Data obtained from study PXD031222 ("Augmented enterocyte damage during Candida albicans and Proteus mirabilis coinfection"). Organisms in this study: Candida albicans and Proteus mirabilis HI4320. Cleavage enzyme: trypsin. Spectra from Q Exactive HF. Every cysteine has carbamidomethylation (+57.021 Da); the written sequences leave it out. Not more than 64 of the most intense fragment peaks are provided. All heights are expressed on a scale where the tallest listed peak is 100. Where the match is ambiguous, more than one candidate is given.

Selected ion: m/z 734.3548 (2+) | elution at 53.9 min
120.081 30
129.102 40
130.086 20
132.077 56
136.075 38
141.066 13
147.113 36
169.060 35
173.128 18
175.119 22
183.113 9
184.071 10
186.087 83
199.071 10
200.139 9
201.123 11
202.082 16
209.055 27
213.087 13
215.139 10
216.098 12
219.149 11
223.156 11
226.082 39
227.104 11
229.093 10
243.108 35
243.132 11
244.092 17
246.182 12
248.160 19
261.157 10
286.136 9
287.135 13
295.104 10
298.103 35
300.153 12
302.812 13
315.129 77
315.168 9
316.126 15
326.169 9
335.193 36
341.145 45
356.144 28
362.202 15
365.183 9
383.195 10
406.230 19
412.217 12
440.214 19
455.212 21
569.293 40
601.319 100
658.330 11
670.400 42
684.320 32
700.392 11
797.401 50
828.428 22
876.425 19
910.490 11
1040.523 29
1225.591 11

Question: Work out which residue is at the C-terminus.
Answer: Lysine, K.

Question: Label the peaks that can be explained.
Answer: 129.102 is y1-H2O, 130.086 is y1-NH3, 136.075 is imm Y, 147.113 is y1, 226.082 is b2-NH3, 243.108 is b2, 248.160 is y2, 316.126 is internal SNN, 335.193 is y3, 406.230 is y4, 569.293 is y5, 684.320 is y6, 797.401 is y7, 910.490 is y8

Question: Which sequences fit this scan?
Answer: {"NQSNNILDYASTK": 0.99}

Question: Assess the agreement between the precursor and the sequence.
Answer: The expected m/z is 734.3573, making the error -3.5 ppm.

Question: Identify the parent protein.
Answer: ABC transporter. substrate-binding protein (PMI2947, B4EZP9, Proteus mirabilis), residues 24 to 36.